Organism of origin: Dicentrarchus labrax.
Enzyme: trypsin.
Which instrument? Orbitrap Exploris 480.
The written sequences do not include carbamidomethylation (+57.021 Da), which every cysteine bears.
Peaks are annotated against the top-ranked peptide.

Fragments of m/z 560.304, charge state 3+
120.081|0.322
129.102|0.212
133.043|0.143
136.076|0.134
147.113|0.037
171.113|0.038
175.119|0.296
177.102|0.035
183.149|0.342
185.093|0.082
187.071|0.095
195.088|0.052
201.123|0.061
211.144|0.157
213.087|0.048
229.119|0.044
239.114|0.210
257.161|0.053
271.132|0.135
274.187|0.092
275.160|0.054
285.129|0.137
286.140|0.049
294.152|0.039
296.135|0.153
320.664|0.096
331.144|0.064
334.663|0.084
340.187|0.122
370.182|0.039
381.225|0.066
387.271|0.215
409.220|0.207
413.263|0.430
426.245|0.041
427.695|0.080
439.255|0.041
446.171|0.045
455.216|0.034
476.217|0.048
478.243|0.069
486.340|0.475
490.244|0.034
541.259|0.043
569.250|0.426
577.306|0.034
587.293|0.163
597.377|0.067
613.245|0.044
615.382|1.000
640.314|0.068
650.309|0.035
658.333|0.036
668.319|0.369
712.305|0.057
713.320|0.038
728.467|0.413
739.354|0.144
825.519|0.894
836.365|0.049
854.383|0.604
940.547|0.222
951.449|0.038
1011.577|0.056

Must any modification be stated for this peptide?
No, none.

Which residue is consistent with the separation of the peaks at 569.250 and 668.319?
Peak-to-peak difference 99.069; matches valine (V), residue mass 99.068.

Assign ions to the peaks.
y1 +R: 175.119
y2 +V: 274.187
y3 +I: 387.271
y4 +V: 486.340
y5 +E: 615.382
y6 +L: 728.467
y7 +P: 825.519
y7(2+): 413.263
y8 +D: 940.547
y9 +A: 1011.577
b2 +TH: 239.114
b3 +G: 296.135
b4 +I: 409.220
b5 +C: 569.250
b5(2+): 285.129
b6 +V: 668.319
b6(2+): 334.663
b7 +A: 739.354
b7(2+): 370.182
b8 +D: 854.383
b8(2+): 427.695
b9(2+) +P: 476.217
y2-17: 257.161
y5-18: 597.377
b6-18: 650.309
b8-18: 836.365
a4: 381.225
a5: 541.259
internal GI: 171.113
internal PL-28: 183.149
internal DP-28: 185.093
internal AD: 187.071
internal HG: 195.088
internal EV-28: 201.123
internal PL: 211.144
internal DP: 213.087
internal EV: 229.119
internal VAD: 286.140
internal GIC: 331.144
internal PLE: 340.187
internal PLEV: 439.255
internal CVAD: 446.171
internal DPLE: 455.216
immonium C(cam): 133.043

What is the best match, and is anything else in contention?
THGICVADPLEVIVR - 99%

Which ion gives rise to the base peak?
m/z: 615.382 | Ion: y5 | Description: the last 5 residues (EVIVR), charge 1+

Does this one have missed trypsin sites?
No site was missed.

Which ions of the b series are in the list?
b2, b3, b4, b5, b6, b7, b8 and b9.